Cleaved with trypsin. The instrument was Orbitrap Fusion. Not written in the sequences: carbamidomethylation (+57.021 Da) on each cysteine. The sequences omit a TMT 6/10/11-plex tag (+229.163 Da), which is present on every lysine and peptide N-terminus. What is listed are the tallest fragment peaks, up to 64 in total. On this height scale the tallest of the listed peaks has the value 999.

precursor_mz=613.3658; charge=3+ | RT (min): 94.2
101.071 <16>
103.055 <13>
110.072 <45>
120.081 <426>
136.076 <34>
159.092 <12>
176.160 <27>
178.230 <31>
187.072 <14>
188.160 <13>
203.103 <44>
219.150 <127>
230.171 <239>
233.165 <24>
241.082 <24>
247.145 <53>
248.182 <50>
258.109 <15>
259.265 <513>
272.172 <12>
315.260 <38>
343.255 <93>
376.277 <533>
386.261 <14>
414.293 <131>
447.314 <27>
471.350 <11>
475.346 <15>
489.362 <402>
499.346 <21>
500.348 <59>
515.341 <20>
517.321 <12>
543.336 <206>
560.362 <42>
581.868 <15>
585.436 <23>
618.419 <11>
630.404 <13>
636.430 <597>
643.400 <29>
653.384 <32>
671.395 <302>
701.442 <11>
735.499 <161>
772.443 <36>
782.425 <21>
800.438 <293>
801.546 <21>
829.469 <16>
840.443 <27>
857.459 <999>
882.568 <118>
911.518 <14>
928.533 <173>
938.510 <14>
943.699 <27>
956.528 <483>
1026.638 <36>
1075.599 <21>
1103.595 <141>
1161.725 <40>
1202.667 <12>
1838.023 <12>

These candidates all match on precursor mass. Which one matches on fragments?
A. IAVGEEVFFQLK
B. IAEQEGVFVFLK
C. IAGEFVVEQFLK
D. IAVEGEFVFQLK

B

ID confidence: 0.99
Fragment matches:
| m/z | ion |
|---|---|
| 376.277 | y1 |
| 489.362 | y2 |
| 636.430 | y3 |
| 735.499 | y4 |
| 882.568 | y5 |
| 343.255 | b1 |
| 414.293 | b2 |
| 543.336 | b3 |
| 671.395 | b4 |
| 800.438 | b5 |
| 857.459 | b6 |
| 956.528 | b7 |
| 1103.595 | b8 |
| 1202.667 | b9 |
| 471.350 | y2-H2O |
| 618.419 | y3-H2O |
| 653.384 | b4-H2O |
| 782.425 | b5-H2O |
| 938.510 | b7-H2O |
| 315.260 | a1 |
| 515.341 | a3 |
| 643.400 | a4 |
| 772.443 | a5 |
| 829.469 | a6 |
| 928.533 | a7 |
| 1075.599 | a8 |
| 187.072 | int. EG |
| 219.150 | int. VF-CO |
| 247.145 | int. VF |
| 258.109 | int. EQ |
| 101.071 | imm(Q) |
| 120.081 | imm(F) |
| 230.171 | cleaved tag |